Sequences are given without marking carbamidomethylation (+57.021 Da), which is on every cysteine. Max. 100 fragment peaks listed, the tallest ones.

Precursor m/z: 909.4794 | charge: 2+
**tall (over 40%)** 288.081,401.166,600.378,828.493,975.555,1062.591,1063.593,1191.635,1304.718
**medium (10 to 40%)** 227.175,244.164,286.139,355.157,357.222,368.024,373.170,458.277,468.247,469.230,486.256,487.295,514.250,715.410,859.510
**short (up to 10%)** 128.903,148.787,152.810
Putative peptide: IDGDLIESFLDISRPK (almost certain, 99%)
Calculated monoisotopic mass: 1816.9571 Da
Precursor error: -7.1 ppm
Cleavages seen: 11 of 15
Protein match: DNA damage-binding protein 1 (DDB1, Q16531)
Protein's organism: Homo sapiens
Neutral mass: 1816.944 Da
Identified fragments:
y10 1191.635
b4 401.166
y9 13C 1063.593
y9 1062.591
y5 600.378
y11 1304.718
y7 828.493
y8 975.555
DGD internal 288.081
b5 514.250
a4 373.170
y6 715.410
y4 487.295
a5 486.256
LI internal 227.175
y2 244.164
b3 286.139
ISR internal 357.222

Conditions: The sample was prepared from Homo sapiens. Peptide fragmentation: HCD.